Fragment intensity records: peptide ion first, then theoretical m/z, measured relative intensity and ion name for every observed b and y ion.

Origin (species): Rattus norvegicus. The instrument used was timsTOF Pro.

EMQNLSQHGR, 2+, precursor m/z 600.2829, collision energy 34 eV
232.140	12	y2
261.090	7	b2
369.199	26	y3
389.149	15	b3
497.258	17	y4
503.192	22	b4
584.290	100	y5
616.276	4	b5
697.374	32	y6
703.308	5	b6
811.417	58	y7
831.367	9	b7
939.476	34	y8
968.425	8	b8
1070.516	6	y9

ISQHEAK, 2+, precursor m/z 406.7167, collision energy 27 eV
329.182	22	b3
347.193	8	y3
466.241	26	b4
484.251	26	y4
595.283	15	b5
612.310	31	y5
666.321	11	b6
699.342	100	y6

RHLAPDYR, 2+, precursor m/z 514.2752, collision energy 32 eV
294.167	5	b2
338.182	97	y2
407.251	7	b3
453.209	1	y3
478.288	14	b4
550.262	6	y4
575.341	5	b5
621.299	9	y5
690.368	100	b6
734.383	19	y6
853.432	5	b7
871.442	24	y7

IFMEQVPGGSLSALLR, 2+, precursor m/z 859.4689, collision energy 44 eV
392.200	73	b3
521.243	89	b4
559.356	94	y5
649.301	80	b5
748.370	100	b6
759.472	76	y7
970.568	76	y10
1069.636	64	y11
1159.582	82	b11
1197.695	15	y12

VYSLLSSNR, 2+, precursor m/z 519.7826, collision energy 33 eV
463.226	100	y4
576.310	78	y5
689.394	57	y6
776.426	46	y7
939.489	82	y8

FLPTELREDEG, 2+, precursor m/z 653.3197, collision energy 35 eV
605.253	41	y5
718.337	85	y6
847.379	29	y7
857.488	35	b7
948.427	23	y8
986.531	20	b8
1045.480	100	y9

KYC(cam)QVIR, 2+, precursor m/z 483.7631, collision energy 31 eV
288.203	20	y2
292.166	16	b2
387.271	10	y3
452.196	11	b3
515.330	63	y4
675.361	100	y5
679.323	19	b5
792.407	15	b6
838.424	90	y6